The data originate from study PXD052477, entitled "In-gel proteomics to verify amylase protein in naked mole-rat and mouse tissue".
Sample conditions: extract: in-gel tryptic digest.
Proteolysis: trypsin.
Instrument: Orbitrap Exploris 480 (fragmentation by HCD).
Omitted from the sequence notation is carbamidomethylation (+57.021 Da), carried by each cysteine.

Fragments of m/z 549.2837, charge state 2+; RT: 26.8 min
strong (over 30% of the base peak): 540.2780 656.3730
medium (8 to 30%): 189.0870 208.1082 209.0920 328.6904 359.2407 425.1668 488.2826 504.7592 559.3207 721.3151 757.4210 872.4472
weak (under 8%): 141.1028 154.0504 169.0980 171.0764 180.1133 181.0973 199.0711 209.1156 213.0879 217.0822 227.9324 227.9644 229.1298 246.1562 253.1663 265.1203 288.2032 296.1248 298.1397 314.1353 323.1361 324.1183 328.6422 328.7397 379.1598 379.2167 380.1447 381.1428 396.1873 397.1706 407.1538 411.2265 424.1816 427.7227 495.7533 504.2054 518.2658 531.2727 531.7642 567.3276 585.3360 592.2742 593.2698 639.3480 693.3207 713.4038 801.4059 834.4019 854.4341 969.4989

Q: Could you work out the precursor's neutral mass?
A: That works out to 1096.553 Da: (m/z − 1.00728) × 2.

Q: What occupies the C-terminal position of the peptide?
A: A (alanine).

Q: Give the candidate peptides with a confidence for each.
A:
1. QPDTPAELRA, probability 99%

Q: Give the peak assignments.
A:
141.1028  int(PA-CO)
169.0980  int(PA)
189.0870  int(DT-CO)
199.0711  int(DT-H2O)
208.1082  b(2)-H2O
209.0920  b(2)-NH3
213.0879  int(PD)
217.0822  int(DT)
229.1298  y(2)-NH3
246.1562  y(2)
296.1248  int(PDT-H2O)
298.1397  int(PAE)
314.1353  int(PDT)
323.1361  b(3)-H2O
324.1183  b(3)-NH3
328.6904  y(6)++
359.2407  y(3)
379.2167  y(7)++
411.2265  int(PAEL)
424.1816  b(4)-H2O
425.1668  b(4)-NH3
427.7227  y(8)-H2O++
488.2826  y(4)
495.7533  b(9)-H2O++
504.7592  b(9)++
540.2780  parent-H2O++
559.3207  y(5)
567.3276  int(PAELR)
592.2742  b(6)-H2O
639.3480  y(6)-NH3
656.3730  y(6)
721.3151  b(7)-H2O
757.4210  y(7)
834.4019  b(8)-H2O
854.4341  y(8)-H2O
872.4472  y(8)
969.4989  y(9)

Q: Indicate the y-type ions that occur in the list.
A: y2, y3, y4, y5, y6, y7, y8 and y9.

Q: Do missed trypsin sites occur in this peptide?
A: 1 found, after R9.

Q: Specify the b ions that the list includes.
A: b9.